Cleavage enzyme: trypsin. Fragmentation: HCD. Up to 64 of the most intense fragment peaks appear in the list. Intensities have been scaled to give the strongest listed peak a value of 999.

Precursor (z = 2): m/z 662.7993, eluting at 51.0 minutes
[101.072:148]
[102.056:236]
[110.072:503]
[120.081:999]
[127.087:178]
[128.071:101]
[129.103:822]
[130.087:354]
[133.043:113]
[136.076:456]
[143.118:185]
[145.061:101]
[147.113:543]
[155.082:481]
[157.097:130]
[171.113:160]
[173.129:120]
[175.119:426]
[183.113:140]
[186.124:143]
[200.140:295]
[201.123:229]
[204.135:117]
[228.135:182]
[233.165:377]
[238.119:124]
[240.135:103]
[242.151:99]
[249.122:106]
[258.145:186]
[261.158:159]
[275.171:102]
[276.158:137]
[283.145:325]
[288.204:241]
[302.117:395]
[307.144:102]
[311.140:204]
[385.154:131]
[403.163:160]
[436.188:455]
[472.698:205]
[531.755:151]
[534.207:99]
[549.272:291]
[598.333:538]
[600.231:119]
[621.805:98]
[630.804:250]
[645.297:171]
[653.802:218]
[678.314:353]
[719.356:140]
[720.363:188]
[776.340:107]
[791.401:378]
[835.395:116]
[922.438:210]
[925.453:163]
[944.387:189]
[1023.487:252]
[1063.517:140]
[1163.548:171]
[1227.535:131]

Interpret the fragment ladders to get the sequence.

The precursor has m/z 662.7993 and charge 2+, which gives a neutral mass of 1323.584 Da.

Beginning at water plus a proton (19.018), read the y ions from the C-terminus:
y1 147.113: +128.095 = K
y2 276.158: +129.045 = E
y3 436.188: +160.030 = C(+57.02)
y4 549.272: +113.084 = L/I
y5 678.314: +129.042 = E
y6 791.401: +113.087 = L/I
y7 922.438: +131.037 = M
y8 1023.487: +101.049 = T
y10 1227.535: +204.048 = a gap consistent with G + M(+15.99)
Last y -> MH+ (whole peptide): 97.06 = P

b-ion ladder, read starting at the N-terminus, from a single proton (1.007):
b2 155.082: +154.075 = a gap consistent with G + P
b3 302.117: +147.035 = M(+15.99)
b4 403.163: +101.046 = T
b5 534.207: +131.044 = M
b7 776.340: +242.133 = a gap consistent with E + L/I, or K + N

Joining the ladders at b 155.082 and y 1227.535: 57.02 = G

With a calculated mass of 1323.587 Da, PGM(ox)TMIEIC(cam)EK is the matched peptide. These steps cannot tell L from I.

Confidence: 99%
Peak identities:
147.113  y1+ +K
276.158  y2+ +E
436.188  y3+ +C(cam)
549.272  y4+ +I
678.314  y5+ +E
791.401  y6+ +I
922.438  y7+ +M
1023.487  y8+ +T
1227.535  y10+ +GM(ox)
155.082  b2+ +PG
302.117  b3+ +M(ox)
403.163  b4+ +T
534.207  b5+ +M
776.340  b7+ +IE
129.103  y1-H2O+
130.087  y1-NH3+
258.145  y2-H2O+
1163.548  y10-CH4SO+
238.119  b3-CH4SO+
385.154  b4-H2O+
127.087  a2+
630.804  precursor-CH4SO++
653.802  precursor-H2O++
102.056  E immonium
133.043  C(cam) immonium